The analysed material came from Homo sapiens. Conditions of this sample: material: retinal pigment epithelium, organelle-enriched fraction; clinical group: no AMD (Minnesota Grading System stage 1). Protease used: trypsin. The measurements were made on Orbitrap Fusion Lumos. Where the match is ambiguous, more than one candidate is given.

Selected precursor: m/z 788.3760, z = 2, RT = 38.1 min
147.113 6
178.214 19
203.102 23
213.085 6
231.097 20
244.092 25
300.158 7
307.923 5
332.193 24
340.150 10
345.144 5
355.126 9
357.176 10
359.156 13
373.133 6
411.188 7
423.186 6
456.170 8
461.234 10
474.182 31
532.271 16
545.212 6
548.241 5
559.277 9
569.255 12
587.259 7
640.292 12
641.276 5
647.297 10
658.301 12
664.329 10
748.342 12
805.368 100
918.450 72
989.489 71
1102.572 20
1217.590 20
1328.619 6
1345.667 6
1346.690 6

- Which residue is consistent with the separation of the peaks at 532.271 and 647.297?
  With a residue mass of 115.027, aspartate (D) matches the gap of 115.026.

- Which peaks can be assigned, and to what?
  y1 +K 147.113; y3 +GQ 332.193; y4 +E 461.234; y5 +A 532.271; y6 +D 647.297; y7 +T 748.342; y8 +G 805.368; y9 +L 918.450; y10 +A 989.489; y11 +L 1102.572; y12 +D 1217.590; y13 +Q 1345.667; b2 +TE 231.097; b3 +Q 359.156; b4 +D 474.182; b5 +L 587.259; b6 +A 658.301; y13-NH3 1328.619; y13-H2O++ 664.329; b2-H2O 213.085; b4-H2O 456.170; b5-H2O 569.255; b6-H2O 640.292; b6-NH3 641.276; a2 203.102; QD internal 244.092; EQD-H2O internal 355.126; QDL internal 357.176; EQD internal 373.133

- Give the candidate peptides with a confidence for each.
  {"TEQDLALGTDAEGQK": "firm, 99%"}

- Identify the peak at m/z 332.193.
  What appears at m/z 332.193 is y3, namely the last 3 residues (GQK), charge 1+.

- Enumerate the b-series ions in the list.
  b2, b3, b4, b5 and b6.